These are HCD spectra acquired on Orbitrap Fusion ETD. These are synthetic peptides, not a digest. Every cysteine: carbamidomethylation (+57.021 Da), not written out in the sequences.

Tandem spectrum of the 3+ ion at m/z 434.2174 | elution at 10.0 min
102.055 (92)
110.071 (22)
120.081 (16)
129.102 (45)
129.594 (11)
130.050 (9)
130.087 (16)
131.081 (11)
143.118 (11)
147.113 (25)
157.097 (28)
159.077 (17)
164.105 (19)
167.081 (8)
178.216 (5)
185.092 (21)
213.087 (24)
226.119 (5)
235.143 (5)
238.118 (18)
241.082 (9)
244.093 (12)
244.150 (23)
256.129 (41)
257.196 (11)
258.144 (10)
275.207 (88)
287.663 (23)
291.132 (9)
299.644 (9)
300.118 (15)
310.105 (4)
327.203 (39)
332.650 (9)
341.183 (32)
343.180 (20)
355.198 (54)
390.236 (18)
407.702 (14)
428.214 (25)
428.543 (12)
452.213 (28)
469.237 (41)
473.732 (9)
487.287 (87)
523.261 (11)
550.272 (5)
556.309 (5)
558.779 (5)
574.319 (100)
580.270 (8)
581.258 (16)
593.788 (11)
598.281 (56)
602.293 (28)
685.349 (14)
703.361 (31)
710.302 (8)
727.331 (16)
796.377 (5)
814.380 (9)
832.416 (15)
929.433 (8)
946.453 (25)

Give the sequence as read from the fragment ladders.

The neutral mass is 1299.630 Da for the 3+ precursor at m/z 434.2174.

y series, reading in from the C-terminus, initial value water plus a proton (19.018):
y1 147.113: +128.095 = K
y2 275.207: +128.094 = K
y3 390.236: +115.029 = D
y4 487.287: +97.051 = P
y5 574.319: +87.032 = S
y6 703.361: +129.042 = E
y7 832.416: +129.055 = E
y8 946.453: +114.037 = N
From the last y ion up to MH+: 354.18 = a gap, not read here

The b series goes from the N-terminus, and its starting value is a proton (1.007):
b2 185.092: +184.085 = maybe P + S; order not shown
b3 256.129: +71.037 = A
b4 355.198: +99.069 = V
b5 469.237: +114.039 = N
b6 598.281: +129.044 = E
b7 727.331: +129.050 = E

The steps fix [184.085]AVNEESPDKK, where a mass stands for residues that they leave open.

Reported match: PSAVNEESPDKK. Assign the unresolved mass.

PS accounts for the 184.085 gap (calc. 184.085).
Its calculated mass is 1299.631 Da, and the precursor gives 1299.630.

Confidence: 99%
Marked peaks: imm(E) at 102.055; y1-H2O at 129.102; y2-NH3++ at 129.594; y1-NH3 at 130.087; internal SA-CO at 131.081; y1 at 147.113; a2 at 157.097; internal SA at 159.077; b2-H2O at 167.081; b2 at 185.092; internal PD at 213.087; y4-H2O++ at 235.143; b3-H2O at 238.118; internal NE at 244.093; y4++ at 244.150; b3 at 256.129; y2-H2O at 257.196; internal SAV at 258.144; y2 at 275.207; y5++ at 287.663; internal SPD at 300.118; a4 at 327.203; internal PDK at 341.183; y6-H2O++ at 343.180; b4 at 355.198; y3 at 390.236; y7-H2O++ at 407.702; precursor-H2O+++ at 428.214; precursor-NH3+++ at 428.543; b5-NH3 at 452.213; b5 at 469.237; y8++ at 473.732; y4 at 487.287; y9++ at 523.261; y10-NH3++ at 550.272; y5-H2O at 556.309; y10++ at 558.779; y5 at 574.319; b6-H2O at 580.270; b6-NH3 at 581.258; y11-NH3++ at 593.788; b6 at 598.281; y11++ at 602.293; y6-H2O at 685.349; y6 at 703.361; b7-NH3 at 710.302; b7 at 727.331; y7 at 832.416; y8-NH3 at 929.433; y8 at 946.453